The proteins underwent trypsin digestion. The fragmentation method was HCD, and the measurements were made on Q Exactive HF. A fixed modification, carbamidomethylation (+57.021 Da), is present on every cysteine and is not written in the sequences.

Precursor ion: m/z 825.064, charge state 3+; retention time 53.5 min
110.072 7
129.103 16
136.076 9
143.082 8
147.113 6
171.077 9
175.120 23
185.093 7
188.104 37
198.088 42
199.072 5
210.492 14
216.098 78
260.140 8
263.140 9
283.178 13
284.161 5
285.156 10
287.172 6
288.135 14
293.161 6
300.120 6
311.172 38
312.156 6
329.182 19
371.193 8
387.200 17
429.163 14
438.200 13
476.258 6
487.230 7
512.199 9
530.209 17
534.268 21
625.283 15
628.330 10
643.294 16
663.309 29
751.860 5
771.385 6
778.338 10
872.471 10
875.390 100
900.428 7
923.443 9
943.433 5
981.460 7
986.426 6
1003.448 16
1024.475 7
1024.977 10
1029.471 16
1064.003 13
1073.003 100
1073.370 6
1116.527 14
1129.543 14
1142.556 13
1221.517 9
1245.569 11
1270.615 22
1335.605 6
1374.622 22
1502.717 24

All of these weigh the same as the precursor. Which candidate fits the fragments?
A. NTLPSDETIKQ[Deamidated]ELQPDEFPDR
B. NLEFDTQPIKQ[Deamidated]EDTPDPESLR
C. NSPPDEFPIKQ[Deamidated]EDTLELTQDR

A, that is, NTLPSDETIKQ[Deamidated]ELQPDEFPDR. Matched ions (b and y): 19 for A, 2 for B and 1 for C.

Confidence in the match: 0.99
Peak identities:
| m/z | ion |
|---|---|
| 175.120 | y(1) |
| 387.200 | y(3) |
| 534.268 | y(4) |
| 663.309 | y(5) |
| 778.338 | y(6) |
| 875.390 | y(7) |
| 438.200 | y(7)^2+ |
| 1003.448 | y(8) |
| 1116.527 | y(9) |
| 1245.569 | y(10) |
| 1374.622 | y(11) |
| 1502.717 | y(12) |
| 751.860 | y(12)^2+ |
| 923.443 | y(15)^2+ |
| 1024.475 | y(17)^2+ |
| 1073.003 | y(18)^2+ |
| 1129.543 | y(19)^2+ |
| 216.098 | b(2) |
| 329.182 | b(3) |
| 986.426 | y(8)-NH3 |
| 1064.003 | y(18)-H2O^2+ |
| 198.088 | b(2)-H2O |
| 199.072 | b(2)-NH3 |
| 311.172 | b(3)-H2O |
| 312.156 | b(3)-NH3 |
| 188.104 | a(2) |
| 185.093 | int(PS) |
| 300.120 | int(PSD) |
| 371.193 | int(ELQ) |
| 429.163 | int(PSDE) |
| 530.209 | int(PSDET) |
| 643.294 | int(PSDETI) |
| 1024.977 | y(17)^2+ iso1 |